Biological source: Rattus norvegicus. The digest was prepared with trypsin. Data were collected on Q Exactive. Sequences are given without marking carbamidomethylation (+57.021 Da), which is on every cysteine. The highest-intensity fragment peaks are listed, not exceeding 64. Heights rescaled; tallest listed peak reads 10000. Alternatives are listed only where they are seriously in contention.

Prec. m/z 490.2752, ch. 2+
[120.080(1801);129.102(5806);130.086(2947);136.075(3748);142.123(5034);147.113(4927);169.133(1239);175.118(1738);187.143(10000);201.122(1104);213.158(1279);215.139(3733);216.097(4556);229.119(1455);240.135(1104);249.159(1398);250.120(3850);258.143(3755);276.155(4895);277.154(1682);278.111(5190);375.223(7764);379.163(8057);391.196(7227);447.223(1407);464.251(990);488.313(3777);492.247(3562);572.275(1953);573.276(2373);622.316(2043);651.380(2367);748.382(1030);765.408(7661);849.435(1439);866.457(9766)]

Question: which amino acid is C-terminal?
Lysine [K].

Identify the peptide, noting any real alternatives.
* ITNYIVEK	high

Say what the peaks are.
187.143 a2, 866.457 y7, 379.163 TNY internal, 375.223 y3, 765.408 y6, 391.196 NYI internal, 129.102 y1-H2O, 278.111 NY internal, 147.113 y1, 276.155 y2, 216.097 TN internal, 250.120 NY-CO internal, 488.313 y4, 258.143 y2-H2O, 136.075 imm Y, 215.139 b2, 492.247 b4, 130.086 y1-NH3, 651.380 y5, 277.154 YI internal, 229.119 VE internal, 849.435 y7-NH3, 249.159 YI-CO internal, 213.158 IV internal, 201.122 VE-CO internal, 748.382 y6-NH3, 464.251 a4

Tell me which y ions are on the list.
y1, y2, y3, y4, y5, y6 and y7.

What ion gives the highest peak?
The identity of the m/z 187.143 peak is a2: the first 2 residues (IT), charge 1+, minus CO.